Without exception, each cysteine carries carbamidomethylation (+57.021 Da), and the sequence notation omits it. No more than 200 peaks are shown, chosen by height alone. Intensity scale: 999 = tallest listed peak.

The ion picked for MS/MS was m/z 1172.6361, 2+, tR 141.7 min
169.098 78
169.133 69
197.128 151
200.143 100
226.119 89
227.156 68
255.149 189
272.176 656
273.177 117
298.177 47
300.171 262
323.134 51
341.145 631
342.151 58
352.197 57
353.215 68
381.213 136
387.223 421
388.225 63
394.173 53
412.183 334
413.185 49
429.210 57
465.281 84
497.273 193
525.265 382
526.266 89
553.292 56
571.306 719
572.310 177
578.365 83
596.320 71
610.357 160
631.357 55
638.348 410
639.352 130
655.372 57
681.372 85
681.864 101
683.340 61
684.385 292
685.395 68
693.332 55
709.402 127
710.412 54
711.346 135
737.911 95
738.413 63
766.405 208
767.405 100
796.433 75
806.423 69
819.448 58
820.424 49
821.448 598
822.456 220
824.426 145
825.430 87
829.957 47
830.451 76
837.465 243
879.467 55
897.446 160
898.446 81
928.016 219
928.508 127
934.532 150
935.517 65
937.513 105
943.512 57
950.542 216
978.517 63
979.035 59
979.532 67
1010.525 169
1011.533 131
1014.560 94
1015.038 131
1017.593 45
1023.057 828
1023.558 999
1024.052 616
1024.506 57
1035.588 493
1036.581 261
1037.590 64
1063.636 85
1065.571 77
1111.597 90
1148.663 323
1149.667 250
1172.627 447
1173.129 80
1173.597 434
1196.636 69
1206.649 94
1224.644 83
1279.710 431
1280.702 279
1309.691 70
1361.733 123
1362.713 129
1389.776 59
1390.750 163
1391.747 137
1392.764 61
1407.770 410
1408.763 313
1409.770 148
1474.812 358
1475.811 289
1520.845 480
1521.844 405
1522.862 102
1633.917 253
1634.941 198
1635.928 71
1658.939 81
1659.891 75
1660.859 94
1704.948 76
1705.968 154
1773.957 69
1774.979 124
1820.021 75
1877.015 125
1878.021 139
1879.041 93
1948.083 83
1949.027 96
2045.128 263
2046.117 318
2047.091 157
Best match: WLPAGDALLQMITIHLPSPVTA
Confidence: confident
Chemical formula: C109H174N26O29S
Precursor error: -3.6 ppm
Backbone bonds with an ion: 16 of 21
Precursor neutral mass: 2343.258 Da
Marked peaks: y4 (387.223) | y6 +PS (571.306) | y7 +L (684.385) | y8 +H (821.448) | y9 +I (934.532) | y10 +T (1035.588) | y11 +I (1148.663) | y12 +M (1279.710) | y13 +Q (1407.770) | y14 +L (1520.845) | y15 +L (1633.917) | y16 +A (1704.948) | y17 +D (1820.021) | y18 +G (1877.015) | y19 +A (1948.083) | y20 +P (2045.128) | y20++ (1023.057) | b2 +WL (300.171) | b7 (711.346) | b8 +L (824.426) | b9 +L (937.513) | b10 +Q (1065.571) | b12 +MI (1309.691) | b15 +TIH (1660.859) | b16 +L (1773.957) | y6-H2O (553.292) | y12-H2O++ (631.357) | y13-H2O (1389.776) | y13-NH3 (1390.750) | y20-NH3++ (1014.560) | b7-H2O (693.332) | b8-H2O (806.423) | a2 (272.176) | a8 (796.433) | internal-PA (169.098) | internal-PV-CO (169.133) | internal-PV (197.128) | internal-PAG (226.119) | internal-LPS (298.177) | internal-PAGD (341.145) | internal-TIH (352.197) | internal-PSPV (381.213) | internal-PAGDA (412.183) | internal-ITIH (465.281) | internal-PAGDAL (525.265) | a2 isotope (273.177) | internal-PAGD isotope (342.151) | y4 isotope (388.225) | internal-PAGDA isotope (413.185) | internal-PAGDAL isotope (526.266) | y6 isotope (572.310) | y8 isotope (822.456) | b8 isotope (825.430) | y20++ isotope (1023.558) | y20++ 2nd isotope (1024.052) | y11 isotope (1149.667) | y13-NH3 isotope (1391.747) | y13 isotope (1408.763) | y13 2nd isotope (1409.770) | y14 isotope (1521.844) | y18 isotope (1878.021) | y20 isotope (2046.117)

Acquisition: Derived from Cricetulus griseus. The protein sample was treated with trypsin for digestion. Peptides were fragmented with HCD and the spectra were recorded on Orbitrap Eclipse.